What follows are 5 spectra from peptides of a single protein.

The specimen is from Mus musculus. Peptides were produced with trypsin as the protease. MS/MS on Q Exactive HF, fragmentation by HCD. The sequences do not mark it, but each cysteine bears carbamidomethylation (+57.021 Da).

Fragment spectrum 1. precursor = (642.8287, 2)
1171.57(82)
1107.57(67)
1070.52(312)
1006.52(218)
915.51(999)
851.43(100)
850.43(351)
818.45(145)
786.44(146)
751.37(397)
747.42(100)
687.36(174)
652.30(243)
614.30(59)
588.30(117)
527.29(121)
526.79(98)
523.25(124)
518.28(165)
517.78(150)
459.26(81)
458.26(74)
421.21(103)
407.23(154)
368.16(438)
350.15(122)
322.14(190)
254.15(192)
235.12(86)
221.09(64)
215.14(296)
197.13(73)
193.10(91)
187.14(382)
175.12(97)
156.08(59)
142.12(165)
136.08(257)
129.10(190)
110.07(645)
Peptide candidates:
- ITGYVVEM(+15.99)QTK (99%)
Identified fragments: y1-H2O = 129.10; imm(Y) = 136.08; a2 = 187.14; b2-H2O = 197.13; b2 = 215.14; b3-H2O = 254.15; int TGY = 322.14; int TGYV = 421.21; y4-CH4SO = 459.26; y4 = 523.25; y5-CH4SO = 588.30; y5 = 652.30; y6-CH4SO = 687.36; y6 = 751.37; y7-CH4SO = 786.44; y7 = 850.43; y9-CH4SO = 1006.52; y9 = 1070.52; y10-CH4SO = 1107.57; y10 = 1171.57
Likely co-fragmented peptide: TEHPASVVTWR, 2+, precursor 641.83. Ions: y1 = 175.12; b3 = 368.16; y6 = 747.42; y7 = 818.45; y8 = 915.51

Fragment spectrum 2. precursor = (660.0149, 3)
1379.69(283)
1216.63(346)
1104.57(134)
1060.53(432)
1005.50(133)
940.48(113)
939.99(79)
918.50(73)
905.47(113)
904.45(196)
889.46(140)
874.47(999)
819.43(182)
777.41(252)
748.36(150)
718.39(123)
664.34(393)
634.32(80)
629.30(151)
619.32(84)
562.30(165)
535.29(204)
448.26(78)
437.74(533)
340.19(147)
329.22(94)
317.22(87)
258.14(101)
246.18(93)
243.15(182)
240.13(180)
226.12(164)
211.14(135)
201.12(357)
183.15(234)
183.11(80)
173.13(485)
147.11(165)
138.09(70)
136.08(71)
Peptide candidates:
- VTGVNKYGVGEPLESMAVK (99%)
Identified fragments: imm(Y) = 136.08; y1 = 147.11; a2 = 173.13; b2-H2O = 183.11; int PL-CO = 183.15; b2 = 201.12; int PL = 211.14; b3-H2O = 240.13; int NK = 243.15; y2 = 246.18; b3 = 258.14; y3 = 317.22; int EPL = 340.19; y8^2 = 437.74; y4 = 448.26; y5 = 535.29; y6 = 664.34; y7 = 777.41; b8 = 819.43; y8 = 874.47; y17^2 = 889.46; b9 = 918.50; y18^2 = 939.99; y10 = 1060.53; b11 = 1104.57; y12 = 1216.63; y13 = 1379.69

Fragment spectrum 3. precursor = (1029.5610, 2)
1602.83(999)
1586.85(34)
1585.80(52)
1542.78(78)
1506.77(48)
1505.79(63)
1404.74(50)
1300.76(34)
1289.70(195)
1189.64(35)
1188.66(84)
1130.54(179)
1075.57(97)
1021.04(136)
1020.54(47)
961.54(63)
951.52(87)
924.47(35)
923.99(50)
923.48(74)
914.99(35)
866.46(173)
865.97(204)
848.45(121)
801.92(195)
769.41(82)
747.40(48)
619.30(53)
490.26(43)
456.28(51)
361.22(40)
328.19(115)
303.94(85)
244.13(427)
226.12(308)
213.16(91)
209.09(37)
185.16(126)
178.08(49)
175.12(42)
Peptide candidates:
- VIDKPTDTLNITKEEVSR (99%)
Identified fragments: y1 = 175.12; a2 = 185.16; b2 = 213.16; int DK = 244.13; b3 = 328.19; y3 = 361.22; b4 = 456.28; y4 = 490.26; y5 = 619.30; y6 = 747.40; b7 = 769.41; y14^2 = 801.92; y7 = 848.45; y15^2 = 865.97; y16^2 = 923.48; y8 = 961.54; precursor-H2O^2 = 1020.54; precursor-NH3^2 = 1021.04; y9 = 1075.57; y10 = 1188.66; y11 = 1289.70; y12 = 1404.74; y13 = 1505.79; y14-NH3 = 1585.80; y14 = 1602.83

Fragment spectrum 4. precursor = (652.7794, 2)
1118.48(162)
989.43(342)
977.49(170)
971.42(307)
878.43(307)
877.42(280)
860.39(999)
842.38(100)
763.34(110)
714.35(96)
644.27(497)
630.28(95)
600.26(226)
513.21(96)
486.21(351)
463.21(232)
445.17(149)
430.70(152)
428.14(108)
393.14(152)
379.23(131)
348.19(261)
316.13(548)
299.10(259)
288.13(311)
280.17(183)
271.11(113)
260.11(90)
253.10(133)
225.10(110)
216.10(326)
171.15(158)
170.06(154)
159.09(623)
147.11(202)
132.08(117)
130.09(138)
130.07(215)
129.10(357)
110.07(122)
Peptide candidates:
- WEEPYHDGGSK (99%)
Identified fragments: imm(H) = 110.07; y1-H2O = 129.10; y1-NH3 = 130.09; y1 = 147.11; imm(W) = 159.09; a2 = 288.13; b2 = 316.13; y4 = 348.19; y8^2 = 430.70; b3 = 445.17; y5 = 463.21; y9-H2O^2 = 486.21; int PYHD = 513.21; precursor-NH3^2 = 644.27; y7 = 763.34; y8-H2O = 842.38; y8 = 860.39; y9-H2O = 971.42; y9 = 989.43; y10 = 1118.48

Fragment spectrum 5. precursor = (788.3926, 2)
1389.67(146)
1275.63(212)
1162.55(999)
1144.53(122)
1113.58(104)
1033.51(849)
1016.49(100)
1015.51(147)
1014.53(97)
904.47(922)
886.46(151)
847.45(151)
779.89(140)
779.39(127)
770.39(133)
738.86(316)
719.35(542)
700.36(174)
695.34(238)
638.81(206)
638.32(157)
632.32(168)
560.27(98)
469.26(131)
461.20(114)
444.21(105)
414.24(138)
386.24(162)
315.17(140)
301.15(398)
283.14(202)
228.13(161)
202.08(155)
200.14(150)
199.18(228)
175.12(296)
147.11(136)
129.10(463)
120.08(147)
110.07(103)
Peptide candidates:
- VSNLEEGKSYFFR (99%)
Identified fragments: imm(F) = 120.08; y1 = 175.12; int NL-CO = 200.14; int SN = 202.08; int NL = 228.13; b3-H2O = 283.14; b3 = 301.15; int SNL = 315.17; a4 = 386.24; b4 = 414.24; int SNLE = 444.21; y3 = 469.26; y4 = 632.32; y10^2 = 638.32; y11^2 = 695.34; y5 = 719.35; y12^2 = 738.86; precursor-H2O^2 = 779.39; precursor-NH3^2 = 779.89; y6 = 847.45; y7-H2O = 886.46; y7 = 904.47; y8-H2O = 1015.51; y8 = 1033.51; y9-H2O = 1144.53; y9 = 1162.55; y10 = 1275.63; y11 = 1389.67

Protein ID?
Titin (Ttn, A2ASS6).